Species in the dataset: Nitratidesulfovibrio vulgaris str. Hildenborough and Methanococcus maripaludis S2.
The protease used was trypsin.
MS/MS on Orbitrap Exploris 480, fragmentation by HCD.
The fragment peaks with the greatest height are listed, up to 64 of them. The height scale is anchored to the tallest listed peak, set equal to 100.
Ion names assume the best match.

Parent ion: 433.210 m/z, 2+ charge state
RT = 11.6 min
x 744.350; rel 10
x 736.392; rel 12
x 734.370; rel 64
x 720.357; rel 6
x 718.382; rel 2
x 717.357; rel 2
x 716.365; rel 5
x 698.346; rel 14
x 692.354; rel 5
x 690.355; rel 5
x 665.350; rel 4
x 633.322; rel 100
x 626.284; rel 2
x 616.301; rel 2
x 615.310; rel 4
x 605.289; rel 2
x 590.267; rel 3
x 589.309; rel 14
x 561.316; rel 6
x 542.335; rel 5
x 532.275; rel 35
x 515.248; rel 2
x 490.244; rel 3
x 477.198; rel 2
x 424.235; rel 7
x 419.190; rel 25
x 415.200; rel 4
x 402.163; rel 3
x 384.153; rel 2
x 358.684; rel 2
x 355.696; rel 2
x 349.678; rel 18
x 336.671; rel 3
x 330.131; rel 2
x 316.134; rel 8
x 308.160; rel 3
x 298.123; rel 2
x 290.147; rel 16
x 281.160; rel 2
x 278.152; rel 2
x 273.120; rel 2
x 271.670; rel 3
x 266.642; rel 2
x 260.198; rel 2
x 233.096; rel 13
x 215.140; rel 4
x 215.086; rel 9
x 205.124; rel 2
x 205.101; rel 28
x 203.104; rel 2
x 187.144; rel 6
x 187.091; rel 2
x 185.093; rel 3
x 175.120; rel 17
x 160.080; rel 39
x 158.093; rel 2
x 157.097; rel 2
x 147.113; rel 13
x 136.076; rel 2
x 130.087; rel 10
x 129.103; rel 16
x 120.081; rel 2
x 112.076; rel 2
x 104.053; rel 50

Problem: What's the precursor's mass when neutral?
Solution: 864.405 Da, from (m/z − 1.00728) × 2.

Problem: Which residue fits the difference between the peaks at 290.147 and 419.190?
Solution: With a residue mass of 129.043, glutamate (E) matches the gap of 129.043.

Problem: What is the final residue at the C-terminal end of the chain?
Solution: Residue: arginine (R).

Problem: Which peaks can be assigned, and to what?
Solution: 104.053 is imm. M, 158.093 is y1-NH3, 175.120 is y1, 185.093 is int. TT-H2O, 187.144 is int. TL-CO, 203.104 is int. TT, 205.101 is a2, 215.086 is b2-H2O, 215.140 is int. TL, 233.096 is b2, 266.642 is y4 2+, 273.120 is y2-NH3, 290.147 is y2, 308.160 is y5-H2O 2+, 316.134 is b3-H2O, 358.684 is y6-H2O 2+, 402.163 is y3-NH3, 419.190 is y3, 515.248 is y4-NH3, 532.275 is y4, 615.310 is y5-H2O, 616.301 is y5-NH3, 633.322 is y5, 716.365 is y6-H2O, 734.370 is y6

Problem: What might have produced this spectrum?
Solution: MTTLEDR (99%)